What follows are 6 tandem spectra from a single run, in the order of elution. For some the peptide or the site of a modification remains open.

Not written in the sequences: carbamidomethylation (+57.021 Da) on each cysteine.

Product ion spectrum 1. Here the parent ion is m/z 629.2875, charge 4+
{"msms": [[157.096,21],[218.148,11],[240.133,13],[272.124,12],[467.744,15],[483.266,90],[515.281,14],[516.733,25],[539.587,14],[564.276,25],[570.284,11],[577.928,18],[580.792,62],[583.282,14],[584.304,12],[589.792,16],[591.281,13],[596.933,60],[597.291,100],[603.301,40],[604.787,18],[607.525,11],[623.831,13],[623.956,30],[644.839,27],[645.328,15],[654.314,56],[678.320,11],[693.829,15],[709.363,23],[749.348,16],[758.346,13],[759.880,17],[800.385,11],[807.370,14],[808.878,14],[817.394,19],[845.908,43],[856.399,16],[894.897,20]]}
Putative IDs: unknown

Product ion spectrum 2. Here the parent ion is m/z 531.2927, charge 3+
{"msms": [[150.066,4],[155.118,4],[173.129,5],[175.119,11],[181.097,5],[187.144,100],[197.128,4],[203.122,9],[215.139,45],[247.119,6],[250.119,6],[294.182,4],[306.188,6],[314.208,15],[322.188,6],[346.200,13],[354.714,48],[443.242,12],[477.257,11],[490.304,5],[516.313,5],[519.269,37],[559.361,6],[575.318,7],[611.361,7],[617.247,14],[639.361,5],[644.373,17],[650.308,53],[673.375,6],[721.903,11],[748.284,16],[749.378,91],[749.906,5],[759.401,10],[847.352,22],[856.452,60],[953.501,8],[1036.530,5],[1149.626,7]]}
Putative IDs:
  TLLDLNMKM[+15.9949]QQLK (confidence 20%)
  TLLDLNM[+15.9949]KMQQLK (confidence 15%)
The site of the modification is ambiguous.
Interpreted peaks under the best match: 187.14 -> a2; 197.13 -> b2-H2O; 215.14 -> b2; 443.24 -> b4; 516.31 -> y4; 575.32 -> y9 2+; 1036.53 -> y8; 1149.63 -> y9

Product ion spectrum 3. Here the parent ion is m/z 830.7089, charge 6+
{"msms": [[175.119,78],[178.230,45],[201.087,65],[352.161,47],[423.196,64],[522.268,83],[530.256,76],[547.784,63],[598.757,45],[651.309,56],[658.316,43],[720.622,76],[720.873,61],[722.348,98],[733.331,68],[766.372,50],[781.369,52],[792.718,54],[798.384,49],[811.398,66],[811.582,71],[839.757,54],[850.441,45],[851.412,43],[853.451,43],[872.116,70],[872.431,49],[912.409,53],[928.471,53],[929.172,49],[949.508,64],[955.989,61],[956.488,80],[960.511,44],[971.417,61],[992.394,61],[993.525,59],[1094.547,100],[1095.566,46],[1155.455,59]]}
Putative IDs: none found

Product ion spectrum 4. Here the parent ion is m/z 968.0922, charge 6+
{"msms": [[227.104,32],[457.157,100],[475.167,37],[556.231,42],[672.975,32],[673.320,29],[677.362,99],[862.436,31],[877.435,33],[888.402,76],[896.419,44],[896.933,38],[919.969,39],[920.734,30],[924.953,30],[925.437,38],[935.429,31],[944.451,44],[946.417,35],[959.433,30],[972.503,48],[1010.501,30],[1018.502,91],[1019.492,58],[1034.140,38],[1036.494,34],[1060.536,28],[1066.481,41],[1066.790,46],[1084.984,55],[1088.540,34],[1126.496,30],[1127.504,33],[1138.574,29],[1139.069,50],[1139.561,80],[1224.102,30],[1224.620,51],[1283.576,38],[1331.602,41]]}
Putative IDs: unknown

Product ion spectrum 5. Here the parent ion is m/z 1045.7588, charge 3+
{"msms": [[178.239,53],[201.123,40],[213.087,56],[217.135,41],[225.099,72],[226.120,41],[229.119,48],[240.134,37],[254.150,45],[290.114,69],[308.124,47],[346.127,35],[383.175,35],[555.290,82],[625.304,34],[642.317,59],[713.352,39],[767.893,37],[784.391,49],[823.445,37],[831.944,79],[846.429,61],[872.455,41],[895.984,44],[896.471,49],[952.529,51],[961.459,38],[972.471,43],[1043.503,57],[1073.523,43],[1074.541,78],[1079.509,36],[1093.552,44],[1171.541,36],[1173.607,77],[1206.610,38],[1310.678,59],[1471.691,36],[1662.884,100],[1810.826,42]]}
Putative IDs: none found

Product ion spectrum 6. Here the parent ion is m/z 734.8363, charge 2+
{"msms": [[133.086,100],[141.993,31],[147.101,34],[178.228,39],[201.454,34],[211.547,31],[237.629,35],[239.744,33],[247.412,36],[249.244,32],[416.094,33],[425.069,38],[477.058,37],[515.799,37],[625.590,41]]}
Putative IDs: no reliable match

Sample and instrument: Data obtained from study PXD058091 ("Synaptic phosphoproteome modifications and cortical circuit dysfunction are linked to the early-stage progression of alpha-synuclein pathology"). Sample species: Mus musculus. Mice were injected in the cortex or striatum with mouse alpha-synuclein preformed fibrils (PFFs) or monomeric alpha-synuclein as control to model early synucleinopathy. Phosphoproteomics of sensorimotor cortex homogenates 3 months post-injection compares PFF- versus monomer-injected animals for each injection site. The sample: strain: C57; material: sensorimotor cortex homogenate; treatment: alpha-synuclein preformed fibrils; time: 3 months post-injection; extract: phosphopeptide enrichment (PolyMAC). Proteolysis was carried out with trypsin. The instrument was Orbitrap Fusion Lumos, and the fragmentation method was HCD.